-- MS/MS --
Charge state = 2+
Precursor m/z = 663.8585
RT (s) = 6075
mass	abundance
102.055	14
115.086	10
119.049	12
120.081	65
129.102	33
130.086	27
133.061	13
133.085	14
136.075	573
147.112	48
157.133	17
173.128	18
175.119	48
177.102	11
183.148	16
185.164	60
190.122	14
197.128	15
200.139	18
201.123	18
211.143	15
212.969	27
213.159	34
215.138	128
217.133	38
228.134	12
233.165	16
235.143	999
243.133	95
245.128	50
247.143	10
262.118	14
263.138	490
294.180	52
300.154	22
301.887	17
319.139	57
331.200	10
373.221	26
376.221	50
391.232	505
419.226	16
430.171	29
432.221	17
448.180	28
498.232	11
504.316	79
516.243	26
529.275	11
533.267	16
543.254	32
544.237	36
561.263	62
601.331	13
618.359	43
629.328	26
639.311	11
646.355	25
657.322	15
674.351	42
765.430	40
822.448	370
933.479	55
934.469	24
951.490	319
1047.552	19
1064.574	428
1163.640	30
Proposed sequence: YVIEGFNLPFK
Confidence: 99%
Elemental formula: C66H95N13O16
Theoretical neutral mass: 1325.7020 Da
Mass error: +0.4 ppm
Backbone bonds with an ion: 10 of 10
Protein's organism: Stylophora pistillata
Measured neutral mass: 1325.702 Da
Fragment annotation: 102.055 = imm E, 120.081 = imm F, 129.102 = y1-H2O, 130.086 = y1-NH3, 136.075 = imm Y, 147.112 = y1, 183.148 = int(LP-CO), 185.164 = int(VI-CO), 200.139 = int(NL-CO), 211.143 = int(LP), 213.159 = int(VI), 215.138 = int(IE-CO), 228.134 = int(NL), 235.143 = a2, 243.133 = int(IE), 245.128 = b2-H2O, 262.118 = int(FN), 263.138 = b2, 294.180 = y2, 300.154 = int(IEG), 319.139 = int(GFN), 373.221 = y3-H2O, 376.221 = b3, 391.232 = y3, 432.221 = int(GFNL), 448.180 = int(EGFN), 504.316 = y4, 601.331 = y5-NH3, 618.359 = y5, 765.430 = y6, 822.448 = y7, 933.479 = y8-H2O, 934.469 = y8-NH3, 951.490 = y8, 1047.552 = y9-NH3, 1064.574 = y9, 1163.640 = y10

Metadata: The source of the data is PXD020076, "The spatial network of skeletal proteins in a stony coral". Taxon: Stylophora pistillata. The study maps spatial protein–protein interactions among the organic matrix proteins embedded in the skeleton of the stony coral Stylophora pistillata. Cleaned, powdered skeleton was chemically cross-linked with BS3, then decalcified in EDTA, giving EDTA-soluble and EDTA-insoluble protein fractions. Cross-linked peptides were identified by tandem mass spectrometry to build interaction networks. Experimental condition: material: skeleton (cleaned skeletal powder); treatment: BS3 cross-linking; extract: EDTA-insoluble skeletal organic matrix. Protease for the digest: trypsin. Analysis was carried out on Q Exactive HF.